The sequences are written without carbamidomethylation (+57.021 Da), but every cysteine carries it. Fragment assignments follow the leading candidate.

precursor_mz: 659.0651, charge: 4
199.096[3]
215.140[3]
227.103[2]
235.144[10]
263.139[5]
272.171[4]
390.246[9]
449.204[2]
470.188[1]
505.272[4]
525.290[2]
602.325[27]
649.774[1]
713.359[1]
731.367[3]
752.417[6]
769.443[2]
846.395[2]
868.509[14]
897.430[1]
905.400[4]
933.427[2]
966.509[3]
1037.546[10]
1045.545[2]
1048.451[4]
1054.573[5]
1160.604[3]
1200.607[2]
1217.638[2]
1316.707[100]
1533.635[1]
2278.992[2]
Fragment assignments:
ion	m/z
y3	390.25
y4	505.27
y5	602.33
y6	731.37
y7	846.40
y8	933.43
y9	1048.45
b8	897.43
y6-H2O	713.36
a2	215.14
int. PEQD	470.19
Top hit: EIKPEQDGKLENGFDSDEPDSKR (confidence 90%)
Mods: none
Calculated mass: 2632.2253 Da
Intensity explained: 24%
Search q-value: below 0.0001
Source protein: Putative p30 dbc protein (G4VSY1)
Location: 571-593
Species: Schistosoma mansoni
Observed mass: 2632.231 Da

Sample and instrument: The sample analysed here came from Schistosoma mansoni. Conditions of this sample: material: esophageal fragment; time: adult, 45 days after mouse infection. Protease used: trypsin.